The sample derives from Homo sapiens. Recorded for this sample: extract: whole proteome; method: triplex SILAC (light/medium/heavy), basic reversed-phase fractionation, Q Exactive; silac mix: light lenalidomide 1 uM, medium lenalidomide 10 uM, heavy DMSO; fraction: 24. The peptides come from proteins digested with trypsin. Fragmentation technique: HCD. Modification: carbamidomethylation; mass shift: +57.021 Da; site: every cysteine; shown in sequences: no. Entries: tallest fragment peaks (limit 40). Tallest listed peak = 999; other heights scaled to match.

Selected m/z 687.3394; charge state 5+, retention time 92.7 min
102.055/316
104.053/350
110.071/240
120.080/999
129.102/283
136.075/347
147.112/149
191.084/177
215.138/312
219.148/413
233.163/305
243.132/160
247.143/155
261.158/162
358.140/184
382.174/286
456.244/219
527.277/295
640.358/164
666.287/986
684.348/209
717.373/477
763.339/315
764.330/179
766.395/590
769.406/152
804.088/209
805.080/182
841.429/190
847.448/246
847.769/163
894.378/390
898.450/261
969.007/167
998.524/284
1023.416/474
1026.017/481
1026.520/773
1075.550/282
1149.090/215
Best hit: KFM[Oxidation]QDPMEIFVDDETKLTLHGLQQYYVK, 0.90
Molecular formula: C156H238N36O47S2
Bonds covered: 9 of 27
Protein's organism: Homo sapiens
Residues whose order the peaks leave open: K1-D5, D12-H20, G21-V27
Assignments:
- immonium F, 120.080
- b5, 666.287
- y17²⁺ 13C, 1026.520
- y19³⁺, 766.395
- y17²⁺, 1026.017
- y18³⁺, 717.373
- b8, 1023.416
- internal-FV-CO, 219.148
- b7, 894.378
- immonium M, 104.053
- immonium Y, 136.075
- immonium E, 102.055
- b6, 763.339
- internal-LT, 215.138
- internal-IF-CO, 233.163
- b6²⁺, 382.174
- y8, 998.524
- y1-H2O, 129.102
- y18²⁺, 1075.550
- immonium H, 110.071
- y19²⁺, 1149.090
- y17³⁺, 684.348
- y20³⁺, 804.088
- internal-PME, 358.140
- internal-IF, 261.158
- internal-EI, 243.132
- internal-FV, 247.143
- y1, 147.112